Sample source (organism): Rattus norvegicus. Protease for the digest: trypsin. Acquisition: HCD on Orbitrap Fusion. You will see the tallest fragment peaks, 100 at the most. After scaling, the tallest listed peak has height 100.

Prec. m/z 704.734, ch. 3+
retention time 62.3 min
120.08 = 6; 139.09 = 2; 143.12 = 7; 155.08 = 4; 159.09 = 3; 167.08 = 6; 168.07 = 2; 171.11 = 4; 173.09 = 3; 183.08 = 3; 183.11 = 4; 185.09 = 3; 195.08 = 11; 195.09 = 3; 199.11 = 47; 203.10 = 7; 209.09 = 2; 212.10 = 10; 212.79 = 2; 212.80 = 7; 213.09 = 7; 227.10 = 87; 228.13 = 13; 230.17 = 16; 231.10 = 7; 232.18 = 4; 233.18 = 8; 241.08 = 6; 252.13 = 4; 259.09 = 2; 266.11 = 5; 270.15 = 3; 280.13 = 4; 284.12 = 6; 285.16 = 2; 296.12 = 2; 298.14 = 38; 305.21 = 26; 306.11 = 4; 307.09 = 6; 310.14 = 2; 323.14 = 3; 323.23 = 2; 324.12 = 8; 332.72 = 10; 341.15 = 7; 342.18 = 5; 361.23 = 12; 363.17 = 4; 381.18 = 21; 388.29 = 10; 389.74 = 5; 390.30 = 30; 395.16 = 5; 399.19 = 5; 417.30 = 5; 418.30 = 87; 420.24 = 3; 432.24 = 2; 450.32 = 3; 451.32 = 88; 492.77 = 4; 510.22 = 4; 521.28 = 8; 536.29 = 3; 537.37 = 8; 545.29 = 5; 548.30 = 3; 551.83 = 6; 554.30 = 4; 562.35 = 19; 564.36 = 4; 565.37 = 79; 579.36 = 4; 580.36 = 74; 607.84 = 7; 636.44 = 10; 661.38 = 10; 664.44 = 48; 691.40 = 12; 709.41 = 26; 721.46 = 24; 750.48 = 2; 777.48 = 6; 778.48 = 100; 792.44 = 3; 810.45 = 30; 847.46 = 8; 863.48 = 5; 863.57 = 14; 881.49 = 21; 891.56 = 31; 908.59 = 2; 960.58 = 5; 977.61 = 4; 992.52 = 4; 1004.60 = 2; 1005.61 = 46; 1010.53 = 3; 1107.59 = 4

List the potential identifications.
[+304.2071]-IFVGGLNPEATEEK[+304.2071]
Confidence: 0.99

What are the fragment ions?
* 120.08 = imm(F)
* 143.12 = internal-GL-CO
* 155.08 = internal-AT-H2O
* 171.11 = internal-GL
* 173.09 = internal-AT
* 199.11 = internal-PE-CO
* 203.10 = internal-TE-CO
* 209.09 = internal-PE-H2O
* 212.10 = internal-NP
* 213.09 = internal-TE-H2O
* 227.10 = internal-PE
* 228.13 = internal-LN
* 231.10 = internal-TE
* 241.08 = internal-EE-H2O
* 259.09 = internal-EE
* 280.13 = internal-PEA-H2O
* 285.16 = internal-GLN
* 298.14 = internal-PEA
* 305.21 = intact tag
* 323.14 = internal-NPE-H2O
* 341.15 = internal-NPE
* 342.18 = internal-GGLN
* 390.30 = a1
* 399.19 = internal-PEAT
* 418.30 = b1
* 432.24 = y5-H2O++
* 451.32 = y1
* 537.37 = a2
* 545.29 = y7-H2O++
* 554.30 = y7++
* 562.35 = y2-H2O
* 565.37 = b2
* 580.36 = y2
* 636.44 = a3
* 664.44 = b3
* 691.40 = y3-H2O
* 709.41 = y3
* 721.46 = b4
* 750.48 = a5
* 778.48 = b5
* 792.44 = y4-H2O
* 810.45 = y4
* 863.48 = y5-H2O
* 863.57 = a6
* 881.49 = y5
* 891.56 = b6
* 977.61 = a7
* 992.52 = y6-H2O
* 1005.61 = b7
* 1010.53 = y6
* 1107.59 = y7

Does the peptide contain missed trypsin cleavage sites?
Count: 0.